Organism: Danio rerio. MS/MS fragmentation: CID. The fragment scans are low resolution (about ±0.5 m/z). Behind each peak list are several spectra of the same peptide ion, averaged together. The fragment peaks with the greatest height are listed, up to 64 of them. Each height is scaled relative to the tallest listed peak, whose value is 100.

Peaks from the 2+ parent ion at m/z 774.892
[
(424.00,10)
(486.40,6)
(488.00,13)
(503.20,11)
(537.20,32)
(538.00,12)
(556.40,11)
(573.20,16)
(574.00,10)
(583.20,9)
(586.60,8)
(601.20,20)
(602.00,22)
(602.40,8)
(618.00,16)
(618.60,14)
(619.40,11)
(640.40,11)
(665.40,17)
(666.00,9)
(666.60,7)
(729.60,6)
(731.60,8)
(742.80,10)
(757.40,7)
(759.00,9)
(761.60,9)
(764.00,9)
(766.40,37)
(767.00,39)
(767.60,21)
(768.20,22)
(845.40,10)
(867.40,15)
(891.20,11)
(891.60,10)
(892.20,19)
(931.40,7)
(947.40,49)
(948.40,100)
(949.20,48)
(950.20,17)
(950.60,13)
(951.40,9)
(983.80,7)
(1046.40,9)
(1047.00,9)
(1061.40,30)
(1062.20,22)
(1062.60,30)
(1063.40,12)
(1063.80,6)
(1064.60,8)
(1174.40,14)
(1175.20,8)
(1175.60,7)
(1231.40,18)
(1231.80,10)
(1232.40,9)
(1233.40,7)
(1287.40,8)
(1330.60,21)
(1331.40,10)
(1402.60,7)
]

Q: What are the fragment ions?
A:
503.20	y4
618.00	y5
891.20	y7
948.40	y8
1061.40	y9
1231.40	y11
1330.60	y12
666.00	y12++
488.00	b5
601.20	b6
931.40	b9
1046.40	b10
1287.40	b12
1402.60	b13
583.20	b6-H2O
573.20	a6
1174.40	y10 or b11
1331.40	y12 13C

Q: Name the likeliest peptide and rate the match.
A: AM[+15.9949]VGLLGC[+57.0215]LDQLDK
Chance of being right: 99%

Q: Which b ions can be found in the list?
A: b5, b6, b9, b10, b12 and b13.

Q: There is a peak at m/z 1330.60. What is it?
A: What appears at m/z 1330.60 is y12, namely the last 12 residues (VGLLGCLDQLDK), charge 1+.

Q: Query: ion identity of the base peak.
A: At m/z 948.40 the ion is y8, which denotes the last 8 residues (GCLDQLDK), charge 1+.

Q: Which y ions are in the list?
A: y4, y5, y7, y8, y9, y11 and y12.